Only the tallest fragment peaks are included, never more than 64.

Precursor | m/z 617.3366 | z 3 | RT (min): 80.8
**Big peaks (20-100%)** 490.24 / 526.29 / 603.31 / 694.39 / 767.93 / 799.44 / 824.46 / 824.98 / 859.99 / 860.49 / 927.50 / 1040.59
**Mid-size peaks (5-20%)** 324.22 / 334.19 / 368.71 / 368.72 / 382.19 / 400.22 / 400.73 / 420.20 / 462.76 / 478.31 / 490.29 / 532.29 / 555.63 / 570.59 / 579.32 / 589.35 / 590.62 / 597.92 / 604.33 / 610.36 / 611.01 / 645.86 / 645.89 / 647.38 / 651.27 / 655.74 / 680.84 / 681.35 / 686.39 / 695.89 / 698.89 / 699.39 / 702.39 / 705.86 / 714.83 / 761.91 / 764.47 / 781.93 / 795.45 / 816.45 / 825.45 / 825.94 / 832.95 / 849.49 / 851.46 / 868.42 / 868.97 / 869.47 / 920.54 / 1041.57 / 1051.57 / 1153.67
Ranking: {"MALFPHLLQPVLWER": "99%"}
Modifications: none | Monoisotopic mass: 1849.0073 Da | Bonds covered: 12 of 14 | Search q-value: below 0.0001 | Protein match: Exportin-2 (CSE1L, P55060) | Species: Homo sapiens | Precursor neutral mass: 1848.988 Da | Peptide ends: one end was not made by the enzyme | Order taken from the database: W13-R15
Marked peaks:
m/z 799.44: y6
m/z 860.49: y14^2 M+1
m/z 694.39: y11^2
m/z 1040.59: y8
m/z 859.99: y14^2
m/z 824.46: y13^2
m/z 767.93: y12^2
m/z 927.50: y7
m/z 490.24: y3
m/z 526.29: b9^2
m/z 603.31: y4
m/z 1153.67: y9
m/z 645.86: y10^2
m/z 382.19: internal FPH
m/z 1051.57: b9
m/z 851.46: y14-NH3^2
m/z 702.39: y5

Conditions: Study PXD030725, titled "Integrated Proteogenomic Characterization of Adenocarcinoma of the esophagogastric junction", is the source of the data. Material from Homo sapiens was analysed. Experimental condition: material: esophagogastric junction tissue. Proteins were subjected to digestion with trypsin. Acquisition was done on autoflex.